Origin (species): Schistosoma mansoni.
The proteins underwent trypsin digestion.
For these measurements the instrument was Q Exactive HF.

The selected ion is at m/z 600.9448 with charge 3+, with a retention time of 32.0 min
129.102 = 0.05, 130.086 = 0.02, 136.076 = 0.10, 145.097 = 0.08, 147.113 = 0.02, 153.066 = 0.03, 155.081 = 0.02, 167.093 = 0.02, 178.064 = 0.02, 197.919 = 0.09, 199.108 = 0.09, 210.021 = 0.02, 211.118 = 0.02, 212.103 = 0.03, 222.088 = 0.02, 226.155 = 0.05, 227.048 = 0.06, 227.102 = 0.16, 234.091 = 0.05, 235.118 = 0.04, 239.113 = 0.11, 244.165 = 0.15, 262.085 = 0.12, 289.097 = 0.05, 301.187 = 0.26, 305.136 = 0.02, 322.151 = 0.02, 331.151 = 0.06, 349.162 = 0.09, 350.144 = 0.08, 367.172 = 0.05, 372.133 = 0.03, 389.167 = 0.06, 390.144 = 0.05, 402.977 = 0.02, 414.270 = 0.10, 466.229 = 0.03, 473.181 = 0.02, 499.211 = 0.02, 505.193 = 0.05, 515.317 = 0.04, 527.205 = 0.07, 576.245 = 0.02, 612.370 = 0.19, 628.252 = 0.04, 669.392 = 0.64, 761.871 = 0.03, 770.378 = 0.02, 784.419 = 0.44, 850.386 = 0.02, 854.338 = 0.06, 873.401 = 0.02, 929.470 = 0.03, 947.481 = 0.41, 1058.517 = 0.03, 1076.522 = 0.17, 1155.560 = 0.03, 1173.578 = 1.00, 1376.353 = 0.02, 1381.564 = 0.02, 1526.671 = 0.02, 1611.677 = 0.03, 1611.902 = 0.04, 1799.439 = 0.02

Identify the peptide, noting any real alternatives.
1. TC(cam)QTHPEYN(deam)GPTLGPK - 99%

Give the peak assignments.
147.11 → y1
244.17 → y2
301.19 → y3
414.27 → y4
515.32 → y5
612.37 → y6
669.39 → y7
784.42 → y8
947.48 → y9
1076.52 → y10
1173.58 → y11
770.38 → y14++
850.39 → y15++
262.09 → b2
390.14 → b3
628.25 → b5
854.34 → b7
129.10 → y1-H2O
130.09 → y1-NH3
226.16 → y2-H2O
929.47 → y9-H2O
1058.52 → y10-H2O
1155.56 → y11-H2O
372.13 → b3-H2O
473.18 → b4-H2O
234.09 → a2
155.08 → int. GP
199.11 → int. PT
211.12 → int. TH-CO
227.10 → int. PE
235.12 → int. HP
239.11 → int. TH
289.10 → int. C(cam)Q
349.16 → int. QTH-H2O
367.17 → int. QTH
505.19 → int. PEYN(deam)
527.21 → int. C(cam)QTH
136.08 → immonium Y

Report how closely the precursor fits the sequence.
The calculated m/z equals 600.9456; accordingly, the error equals -1.3 ppm.

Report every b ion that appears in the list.
b2, b3, b5 and b7.

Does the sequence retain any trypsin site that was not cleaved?
No.